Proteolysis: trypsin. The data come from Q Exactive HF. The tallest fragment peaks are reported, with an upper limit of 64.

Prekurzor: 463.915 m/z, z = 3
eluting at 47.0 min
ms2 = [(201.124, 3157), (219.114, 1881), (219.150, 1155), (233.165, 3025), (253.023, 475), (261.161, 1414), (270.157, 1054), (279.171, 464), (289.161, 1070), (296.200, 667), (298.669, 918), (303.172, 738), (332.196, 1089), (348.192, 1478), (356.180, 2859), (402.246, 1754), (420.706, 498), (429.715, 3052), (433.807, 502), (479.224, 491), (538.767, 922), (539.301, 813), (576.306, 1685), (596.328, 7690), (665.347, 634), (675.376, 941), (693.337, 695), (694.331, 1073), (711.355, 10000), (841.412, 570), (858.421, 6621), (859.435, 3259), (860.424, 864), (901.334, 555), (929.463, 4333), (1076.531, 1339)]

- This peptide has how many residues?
  Its length is 12 residues.

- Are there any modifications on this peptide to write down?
  Yes, it has deamidation on N7.

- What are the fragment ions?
  201.124 -> b2, 219.114 -> FA internal, 233.165 -> LF-CO internal, 261.161 -> LF internal, 270.157 -> y4^2+, 289.161 -> y2, 296.200 -> b3-H2O, 298.669 -> y5^2+, 332.196 -> LFA internal, 348.192 -> SLF internal, 356.180 -> y6^2+, 402.246 -> y3, 429.715 -> y7^2+, 538.767 -> y9^2+, 539.301 -> y4, 596.328 -> y5, 694.331 -> y6-NH3, 711.355 -> y6, 858.421 -> y7, 929.463 -> y8, 1076.531 -> y9

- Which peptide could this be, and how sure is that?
  1. ISLFAFN(deam)GHLNR [99%]

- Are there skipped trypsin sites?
  The peptide contains none.

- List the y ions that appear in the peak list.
  y2, y3, y4, y5, y6, y7, y8 and y9.

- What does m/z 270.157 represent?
  The peak at m/z 270.157 is assigned to y4^2+, which represents the last 4 residues (HLNR), charge 2+.

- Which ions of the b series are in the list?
  b2.